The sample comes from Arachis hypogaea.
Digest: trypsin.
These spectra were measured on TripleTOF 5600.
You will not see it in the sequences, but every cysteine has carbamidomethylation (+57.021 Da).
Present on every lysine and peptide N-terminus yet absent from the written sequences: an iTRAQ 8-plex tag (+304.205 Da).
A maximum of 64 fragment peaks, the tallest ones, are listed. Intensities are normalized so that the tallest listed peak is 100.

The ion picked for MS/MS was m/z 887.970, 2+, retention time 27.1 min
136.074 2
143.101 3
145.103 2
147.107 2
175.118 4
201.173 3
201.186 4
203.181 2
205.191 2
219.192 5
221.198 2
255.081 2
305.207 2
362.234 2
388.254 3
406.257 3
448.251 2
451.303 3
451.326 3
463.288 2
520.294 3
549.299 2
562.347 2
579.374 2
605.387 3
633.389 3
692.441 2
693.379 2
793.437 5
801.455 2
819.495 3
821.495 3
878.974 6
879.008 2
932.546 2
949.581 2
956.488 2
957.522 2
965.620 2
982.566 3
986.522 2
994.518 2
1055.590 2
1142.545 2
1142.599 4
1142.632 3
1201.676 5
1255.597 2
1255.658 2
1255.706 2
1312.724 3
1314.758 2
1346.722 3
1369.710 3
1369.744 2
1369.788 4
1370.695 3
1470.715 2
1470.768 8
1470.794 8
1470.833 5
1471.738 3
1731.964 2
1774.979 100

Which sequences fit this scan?
TGGISVYPFTSSVR
Assignment confidence: 0.99

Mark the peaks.
y1 (175.118), y4 (448.251), y5 (549.299), y8 (956.488), y10 (1142.599), y11 (1255.658), y13 (1369.710), b1 (406.257), b2 (463.288), b3 (520.294), b4 (633.389), b6 (819.495), b7 (982.566), p-H2O^2 (878.974), imm(Y) (136.074)

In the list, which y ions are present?
y1, y4, y5, y8, y10, y11 and y13.

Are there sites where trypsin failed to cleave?
Zero missed sites.

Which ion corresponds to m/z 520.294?
Peak m/z 520.294 -> b3: the first 3 residues (TGG), charge 1+.

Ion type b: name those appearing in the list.
b1, b2, b3, b4, b6 and b7.